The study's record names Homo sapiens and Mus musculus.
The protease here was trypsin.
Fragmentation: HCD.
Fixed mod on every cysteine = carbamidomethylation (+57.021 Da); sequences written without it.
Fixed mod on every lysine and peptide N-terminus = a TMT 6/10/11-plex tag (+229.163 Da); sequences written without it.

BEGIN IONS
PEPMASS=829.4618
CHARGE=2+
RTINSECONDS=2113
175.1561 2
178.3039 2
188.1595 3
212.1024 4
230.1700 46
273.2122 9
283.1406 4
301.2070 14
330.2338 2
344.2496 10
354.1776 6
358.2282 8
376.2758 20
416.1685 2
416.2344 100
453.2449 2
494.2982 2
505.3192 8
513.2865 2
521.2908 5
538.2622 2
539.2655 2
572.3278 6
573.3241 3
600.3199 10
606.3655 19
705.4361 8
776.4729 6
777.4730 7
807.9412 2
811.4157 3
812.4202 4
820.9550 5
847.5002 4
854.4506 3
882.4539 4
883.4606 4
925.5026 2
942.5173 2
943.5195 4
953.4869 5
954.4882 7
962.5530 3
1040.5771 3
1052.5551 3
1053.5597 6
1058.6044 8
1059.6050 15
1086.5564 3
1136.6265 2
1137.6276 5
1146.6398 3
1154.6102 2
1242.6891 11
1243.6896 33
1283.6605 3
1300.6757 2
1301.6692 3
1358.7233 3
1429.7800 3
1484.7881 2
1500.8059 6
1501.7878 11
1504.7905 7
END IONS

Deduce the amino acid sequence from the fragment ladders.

The precursor sits at m/z 829.4618 with charge 2+, so the neutral mass is 1656.909 Da.

y series from the C-terminal end, starting value H2O + H+ (19.018):
y1 376.2758: +357.2580 = K(+229.16)
y2 505.3192: +129.0434 = E
y3 606.3655: +101.0463 = T
y4 705.4361: +99.0706 = V
y5 776.4729: +71.0368 = A
y(n) 1058.6044: +282.1315 = a gap, left open
y(n) 1242.6891: +184.0847 = a gap consistent with P + S
From the last y ion up to MH+: 415.23 = a gap consistent with W, or A + D, or E + G, after taking off the terminal +229.16

b series, N-terminal residue first, counted from a proton (1.007):
b1 301.2070: +300.1997 = A with the terminal +229.16
b2 416.2344: +115.0274 = D
b3 513.2865: +97.0521 = P
b4 600.3199: +87.0334 = S
b6 811.4157: +211.0958 = a gap consistent with N + P
b7 882.4539: +71.0382 = A
b8 953.4869: +71.0330 = A
b9 1052.5551: +99.0682 = V
Subtracting water and the last b ion from MH+: 587.35 = a gap, left open

What the steps support is ADPS{211.0958}AAVTEK; they leave the rest open.

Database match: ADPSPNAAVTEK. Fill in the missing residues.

211.0958 Da is PN, whose residues add up to 211.096.
The peptide's calculated mass is 1656.909 Da.

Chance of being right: 0.99
Peak assignments:
416.2344 b2
230.1700 whole tag
376.2758 y1
606.3655 y3
301.2070 b1
1242.6891 y10
600.3199 b4
273.2122 a1
505.3192 y2
1058.6044 y8
705.4361 y4
572.3278 a4
354.1776 PNAA internal
776.4729 y5
521.2908 y8-NH3(2+)
953.4869 b8
820.9550 precursor-NH3(2+)
883.4606 b7 isotope
283.1406 PNA internal
882.4539 b7
212.1024 PN internal
573.3241 y9(2+)
1052.5551 b9
811.4157 b6
513.2865 b3
453.2449 PNAAV internal
538.2622 PSPNAA internal